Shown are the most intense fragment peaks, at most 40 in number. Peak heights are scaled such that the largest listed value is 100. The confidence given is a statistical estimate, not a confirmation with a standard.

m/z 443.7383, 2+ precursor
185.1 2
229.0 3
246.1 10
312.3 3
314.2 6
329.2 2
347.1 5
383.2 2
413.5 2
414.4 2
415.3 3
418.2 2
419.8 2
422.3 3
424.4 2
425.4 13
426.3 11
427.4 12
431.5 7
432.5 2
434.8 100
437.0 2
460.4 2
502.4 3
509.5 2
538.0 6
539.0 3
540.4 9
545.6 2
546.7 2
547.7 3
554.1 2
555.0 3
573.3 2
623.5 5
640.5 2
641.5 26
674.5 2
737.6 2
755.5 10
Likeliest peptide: MNTLIER[+10.0083] [confident, 99%]
Mods: a heavy SILAC label on R7
Elemental formula: C30[13C]6H65N7[15N]4O12S
Calculated mass: 885.4618 Da
Precursor error: +0.3 ppm
From protein: Chaperone protein DnaK (dnaK, A6QHC3)
Position in protein: 378-384
Neutral mass: 885.462 Da
Order taken from the database: E6-R7
Assigned peaks: 314.2 is y2, 427.4 is y3, 540.4 is y4, 641.5 is y5, 755.5 is y6, 246.1 is b2, 347.1 is b3, 460.4 is b4, 573.3 is b5, 623.5 is y5-H2O, 229.0 is b2-NH3, 329.2 is b3-H2O, 434.8 is p-H2O 2+

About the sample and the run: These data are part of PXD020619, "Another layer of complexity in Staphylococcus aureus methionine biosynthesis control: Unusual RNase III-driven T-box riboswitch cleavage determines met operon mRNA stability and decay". Sample species: Staphylococcus aureus subsp. aureus str. Newman. Proteolysis: trypsin. Fragmentation: CID. Expect fragment mass errors of up to 0.5 m/z.